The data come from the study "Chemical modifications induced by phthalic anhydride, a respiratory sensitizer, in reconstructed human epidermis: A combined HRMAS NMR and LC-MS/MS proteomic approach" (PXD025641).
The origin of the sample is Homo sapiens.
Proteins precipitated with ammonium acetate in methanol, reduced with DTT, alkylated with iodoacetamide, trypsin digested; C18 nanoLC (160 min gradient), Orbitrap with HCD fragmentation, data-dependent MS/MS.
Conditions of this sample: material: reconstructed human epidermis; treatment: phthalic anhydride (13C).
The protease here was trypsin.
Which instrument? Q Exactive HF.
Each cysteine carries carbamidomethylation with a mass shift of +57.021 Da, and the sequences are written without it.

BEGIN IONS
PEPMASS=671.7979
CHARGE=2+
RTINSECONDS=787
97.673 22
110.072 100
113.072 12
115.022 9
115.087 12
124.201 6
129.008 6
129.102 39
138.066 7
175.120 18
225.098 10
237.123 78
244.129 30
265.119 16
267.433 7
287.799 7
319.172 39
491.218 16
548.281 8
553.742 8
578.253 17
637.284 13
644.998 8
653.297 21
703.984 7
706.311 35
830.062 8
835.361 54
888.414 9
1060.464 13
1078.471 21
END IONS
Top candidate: TYDKEQSGDGSR, 99%
Theoretical neutral mass: 1341.5797 Da | Precursor error: +1.2 ppm | Backbone bonds with an ion: 7 of 11 | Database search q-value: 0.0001 | From protein: Filaggrin (FLG, P20930) | Position in protein: 2193-2204
Peak identities:
237.12	a2
835.36	y8
319.17	y3
706.31	y7
244.13	internal-DK
1078.47	y10
175.12	y1
578.25	y6
265.12	b2
491.22	y5
637.28	b5
1060.46	y10-H2O